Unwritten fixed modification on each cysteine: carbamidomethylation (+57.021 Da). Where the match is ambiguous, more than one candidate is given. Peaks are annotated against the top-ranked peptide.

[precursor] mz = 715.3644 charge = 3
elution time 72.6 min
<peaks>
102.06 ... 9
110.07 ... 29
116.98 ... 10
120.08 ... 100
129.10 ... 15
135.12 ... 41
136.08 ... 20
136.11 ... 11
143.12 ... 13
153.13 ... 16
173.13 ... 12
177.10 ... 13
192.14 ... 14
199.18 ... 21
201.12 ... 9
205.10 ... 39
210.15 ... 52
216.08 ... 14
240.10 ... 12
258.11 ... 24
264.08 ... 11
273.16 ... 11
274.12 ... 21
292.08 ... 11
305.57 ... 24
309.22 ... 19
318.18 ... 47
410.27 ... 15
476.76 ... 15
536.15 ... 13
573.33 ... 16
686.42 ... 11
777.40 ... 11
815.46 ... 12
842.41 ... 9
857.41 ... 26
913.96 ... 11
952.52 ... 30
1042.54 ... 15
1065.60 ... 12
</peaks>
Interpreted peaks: 153.13 (y1 +K(+6.02)); 210.15 (y2 +G); 309.22 (y3 +V); 410.27 (y4 +T); 573.33 (y5 +Y); 686.42 (y6 +I); 815.46 (y7 +E); 952.52 (y8 +H); 476.76 (y8(2+)); 1065.60 (y9 +I); 777.40 (y13(2+)); 857.41 (y14(2+) +C); 913.96 (y15(2+) +I); 205.10 (b2 +FG); 318.18 (b3 +I); 135.12 (y1-H2O); 136.11 (y1-NH3); 192.14 (y2-H2O); 177.10 (a2); 173.13 (internal-TV-CO); 201.12 (internal-TV); 264.08 (internal-CM-CO); 274.12 (internal-IC); 292.08 (internal-CM); 536.15 (internal-CMED); 102.06 (immonium E); 110.07 (immonium H); 120.08 (immonium F); 136.08 (immonium Y)
Peptide candidates:
1. FGIICMEDLIHEIYTVGK(+6.02), 99%
Formula: C91[13C]6H152N22O28S2
Calculated mass: 2143.0789 Da
Precursor error: -3.5 ppm
Backbone bonds with an ion: 13 of 17
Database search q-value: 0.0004
Residues whose order the peaks leave open: F1-G2, M6-L9

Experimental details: Derived from Mus musculus. Bone/cartilage: DTT/IAA, 4 M GuHCl, trypsin; plasma and cryomilled skin: urea/SDS extraction, methanol/chloroform precipitation, trypsin; C18 SPE. Nano-LC (50 cm EASY-Spray, 60 min gradient) on Orbitrap Fusion Lumos or Q Exactive HF. Digest: trypsin. Ions fragmented via HCD.